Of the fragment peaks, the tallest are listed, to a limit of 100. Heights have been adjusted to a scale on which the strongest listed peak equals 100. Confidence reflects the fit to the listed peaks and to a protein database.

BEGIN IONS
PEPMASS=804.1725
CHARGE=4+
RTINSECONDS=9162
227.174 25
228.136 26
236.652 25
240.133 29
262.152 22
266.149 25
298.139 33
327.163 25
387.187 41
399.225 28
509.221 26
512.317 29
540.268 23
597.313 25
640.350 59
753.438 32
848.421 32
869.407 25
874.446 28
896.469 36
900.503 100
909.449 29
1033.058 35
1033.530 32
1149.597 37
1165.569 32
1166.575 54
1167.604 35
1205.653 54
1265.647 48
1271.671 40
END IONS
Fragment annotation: 640.350 -> y6, 753.438 -> y7 +L, 900.503 -> y8 +F, 1271.671 -> y12, 399.225 -> b4, 512.317 -> b5 +L, 1205.653 -> b14, 240.133 -> int(APA)
Sequence: LGVELPSAGAPAAAYVMAATTGNTVFLSGHIAR
P(correct): 0.60
Also possible: nothing close
Observed mass: 3212.661 Da

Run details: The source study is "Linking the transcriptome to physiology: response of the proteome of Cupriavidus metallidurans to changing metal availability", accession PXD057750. Organism: Cupriavidus metallidurans CH34. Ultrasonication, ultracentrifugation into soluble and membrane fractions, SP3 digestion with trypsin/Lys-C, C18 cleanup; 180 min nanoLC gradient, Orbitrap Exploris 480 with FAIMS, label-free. The sample: medium: Tris-buffered mineral salt medium with sodium gluconate. Digestion protease: trypsin. Measured on Orbitrap Exploris 480 (HCD).